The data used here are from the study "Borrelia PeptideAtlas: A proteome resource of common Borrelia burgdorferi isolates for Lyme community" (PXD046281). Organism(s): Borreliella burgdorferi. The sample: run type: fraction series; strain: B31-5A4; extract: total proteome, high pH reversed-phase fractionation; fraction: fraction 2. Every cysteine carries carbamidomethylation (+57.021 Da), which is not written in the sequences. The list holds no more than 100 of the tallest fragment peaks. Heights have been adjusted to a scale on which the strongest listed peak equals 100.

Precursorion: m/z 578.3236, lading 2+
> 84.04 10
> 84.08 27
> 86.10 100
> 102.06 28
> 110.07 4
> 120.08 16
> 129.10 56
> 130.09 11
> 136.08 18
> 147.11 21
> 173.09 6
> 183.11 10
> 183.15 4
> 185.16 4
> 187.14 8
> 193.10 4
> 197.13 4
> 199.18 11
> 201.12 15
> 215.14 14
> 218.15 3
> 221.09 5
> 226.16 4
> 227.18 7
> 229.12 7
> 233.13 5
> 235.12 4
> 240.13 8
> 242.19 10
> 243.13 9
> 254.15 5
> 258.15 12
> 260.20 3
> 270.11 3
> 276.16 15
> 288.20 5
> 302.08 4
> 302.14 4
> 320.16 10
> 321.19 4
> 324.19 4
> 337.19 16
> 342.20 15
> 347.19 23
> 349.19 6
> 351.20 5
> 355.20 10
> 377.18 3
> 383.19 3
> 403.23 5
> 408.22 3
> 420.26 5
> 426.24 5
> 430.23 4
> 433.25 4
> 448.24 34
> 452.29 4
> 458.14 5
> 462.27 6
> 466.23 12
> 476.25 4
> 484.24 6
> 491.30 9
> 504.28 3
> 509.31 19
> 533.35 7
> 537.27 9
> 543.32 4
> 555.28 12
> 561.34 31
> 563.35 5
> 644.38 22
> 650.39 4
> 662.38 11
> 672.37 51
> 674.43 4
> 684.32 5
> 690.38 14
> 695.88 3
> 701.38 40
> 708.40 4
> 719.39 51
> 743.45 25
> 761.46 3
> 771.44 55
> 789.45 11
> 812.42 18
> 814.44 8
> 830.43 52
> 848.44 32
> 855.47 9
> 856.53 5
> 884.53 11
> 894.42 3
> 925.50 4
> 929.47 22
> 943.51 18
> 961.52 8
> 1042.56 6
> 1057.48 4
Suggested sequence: KIQNNKN[+0.9840]PAK (fair, 70%) or KIQNN[+0.9840]KNPAK (speculative, 15%) or other (speculative, 15%)
The fragments leave the site open.
Neutral mass: 1154.633 Da
Fragment ions, assuming the first:
84.04 imm. Q-NH3
84.08 imm. K-NH3
86.10 imm. L/I
129.10 y1-H2O
130.09 y1-NH3
147.11 y1
201.12 y2-NH3
218.15 y2
242.19 b2
430.23 y4
672.37 y6